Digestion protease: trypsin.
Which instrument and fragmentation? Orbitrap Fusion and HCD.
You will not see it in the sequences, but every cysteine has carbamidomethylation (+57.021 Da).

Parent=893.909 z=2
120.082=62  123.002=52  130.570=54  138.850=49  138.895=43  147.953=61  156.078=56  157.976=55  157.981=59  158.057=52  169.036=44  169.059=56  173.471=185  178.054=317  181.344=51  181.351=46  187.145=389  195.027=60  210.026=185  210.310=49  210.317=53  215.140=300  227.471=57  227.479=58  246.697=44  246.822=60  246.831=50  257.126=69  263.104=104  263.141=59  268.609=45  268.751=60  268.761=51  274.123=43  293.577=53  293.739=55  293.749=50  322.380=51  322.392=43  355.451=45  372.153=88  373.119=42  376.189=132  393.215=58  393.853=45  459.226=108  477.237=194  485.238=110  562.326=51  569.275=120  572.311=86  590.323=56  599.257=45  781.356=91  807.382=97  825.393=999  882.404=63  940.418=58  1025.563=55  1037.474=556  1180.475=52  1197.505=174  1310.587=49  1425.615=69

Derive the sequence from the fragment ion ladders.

The precursor sits at m/z 893.909 with charge 2+, so the neutral mass is 1785.803 Da.

Reading from the C-terminal end, the y series starts at water plus a proton (19.018):
y1 156.078: +137.060 = H
y2 257.126: +101.048 = T
y3 372.153: +115.027 = D
y4 485.238: +113.085 = L/I
y ion 825.393: +340.155 = a gap, not read here
y ion 940.418: +115.025 = D
y ion 1037.474: +97.056 = P
y ion 1197.505: +160.031 = C(+57.02)
y ion 1310.587: +113.082 = L/I
y ion 1425.615: +115.028 = D
The last y ion falls 361.20 short of MH+, which corresponds to a gap, not read here

b-ion ladder, read starting at the N-terminus, from a single proton (1.007):
b2 215.140: +214.133 = a gap (could be L/I + T, in either order)
b4 477.237: +262.097 = a gap (could be D + F, or M + M, in either order)
b5 590.323: +113.086 = L/I

Between the cleavages of b 215.140 and y 1425.615, by the precursor mass: 147.06 = F

These singly charged ions give only part of the sequence: {214.133}FDLCPD{340.155}LDTH. I and L are not distinguished.

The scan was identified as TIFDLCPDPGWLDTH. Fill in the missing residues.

214.133 = TI (calculated 214.132)
340.155 = PGW (calculated 340.154)
The peptide's calculated mass is 1785.803 Da.

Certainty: 0.99
Annotated peaks: y1 = 156.078, y2 = 257.126, y3 = 372.153, y4 = 485.238, y7 = 825.393, y8 = 940.418, y9 = 1037.474, y10 = 1197.505, y10^2+ = 599.257, y11 = 1310.587, y12 = 1425.615, b2 = 215.140, b4 = 477.237, b5 = 590.323, y7-18 = 807.382, b4-18 = 459.226, b5-18 = 572.311, a2 = 187.145, a5 = 562.326, internal FD = 263.104, internal LC = 274.123, internal CPD = 373.119, internal IFD = 376.189, internal PGWLD = 569.275, imm(F) = 120.082